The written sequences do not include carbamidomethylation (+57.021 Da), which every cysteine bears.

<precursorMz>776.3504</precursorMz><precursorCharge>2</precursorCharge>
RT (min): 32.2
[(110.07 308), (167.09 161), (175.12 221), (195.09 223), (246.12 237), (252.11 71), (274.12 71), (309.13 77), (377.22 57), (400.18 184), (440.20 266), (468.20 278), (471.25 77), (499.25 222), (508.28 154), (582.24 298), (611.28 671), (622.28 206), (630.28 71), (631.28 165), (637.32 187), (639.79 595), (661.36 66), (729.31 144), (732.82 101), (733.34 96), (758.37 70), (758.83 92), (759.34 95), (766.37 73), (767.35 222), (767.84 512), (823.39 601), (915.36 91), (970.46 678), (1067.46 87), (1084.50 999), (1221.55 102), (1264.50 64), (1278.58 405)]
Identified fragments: y1 +R at 175.12, y4 +GYI at 508.28, y5 +E at 637.32, y6 +E at 766.37, y7 +G at 823.39, y8 +F at 970.46, y9 +N at 1084.50, y10 +H at 1221.55, y10²⁺ at 611.28, y11 +G at 1278.58, y11²⁺ at 639.79, y12²⁺ +W at 732.82, b2 +SW at 274.12, b4 +GH at 468.20, b5 +N at 582.24, b6 +F at 729.31, b8 +GE at 915.36, b11 +EGY at 1264.50, y9-NH3 at 1067.46, y11-NH3²⁺ at 631.28, a2 at 246.12, a4 at 440.20, precursor-H2O²⁺ at 767.35, precursor-NH3²⁺ at 767.84, GH-CO internal at 167.09, GH internal at 195.09, HN internal at 252.11, GHN internal at 309.13, imm H at 110.07
Leading candidate: SWGHNFGEEGYIR (0.99)
Chemical formula: C70H94N20O21
Calculated monoisotopic mass: 1550.6902 Da
Share of listed intensity explained: 87%
Bond coverage: 11 of 12
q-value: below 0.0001
Organism: Homo sapiens
Measured neutral mass: 1550.686 Da
Peptide ends: one end was not made by the enzyme

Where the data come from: organism=Homo sapiens. The sample: material: colon biopsy tissue; clinical group: severe ulcerative colitis; treatment: none (no infliximab history). For digestion, trypsin was used. Instrument: Orbitrap Exploris 480 (fragmentation by HCD).